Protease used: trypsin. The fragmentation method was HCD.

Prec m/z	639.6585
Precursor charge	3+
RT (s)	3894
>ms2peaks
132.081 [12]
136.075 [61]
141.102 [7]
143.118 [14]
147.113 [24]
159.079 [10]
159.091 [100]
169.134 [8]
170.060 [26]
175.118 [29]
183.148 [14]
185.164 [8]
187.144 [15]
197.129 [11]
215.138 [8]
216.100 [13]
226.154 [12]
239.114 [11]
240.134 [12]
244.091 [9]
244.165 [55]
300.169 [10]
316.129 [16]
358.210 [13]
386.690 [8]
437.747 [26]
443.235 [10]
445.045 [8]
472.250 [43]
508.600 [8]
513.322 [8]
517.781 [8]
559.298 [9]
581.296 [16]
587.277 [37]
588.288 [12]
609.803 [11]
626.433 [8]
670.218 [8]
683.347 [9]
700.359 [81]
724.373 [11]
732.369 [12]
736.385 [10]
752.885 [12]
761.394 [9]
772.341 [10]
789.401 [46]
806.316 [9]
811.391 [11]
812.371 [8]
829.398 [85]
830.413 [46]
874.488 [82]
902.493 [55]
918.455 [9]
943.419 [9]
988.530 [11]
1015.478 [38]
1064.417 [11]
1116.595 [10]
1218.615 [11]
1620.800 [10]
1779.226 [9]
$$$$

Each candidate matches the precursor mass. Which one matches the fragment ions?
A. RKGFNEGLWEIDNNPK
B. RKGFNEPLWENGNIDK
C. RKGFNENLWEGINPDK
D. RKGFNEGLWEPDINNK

Candidate A.

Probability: 99%
Matched peaks: y1 (147.11), y2 (244.17), y3 (358.21), y4 (472.25), y5 (587.28), y6 (700.36), y7 (829.40), y8 (1015.48), b6 (732.37), b7 (789.40), b8 (902.49), y2-H2O (226.15), y6-NH3 (683.35), y7-H2O (811.39), y7-NH3 (812.37), b7-NH3^2 (386.69), b8-NH3^2 (443.24), a8 (874.49), int NE (244.09), int LW (300.17), int WE (316.13), imm. W (159.09)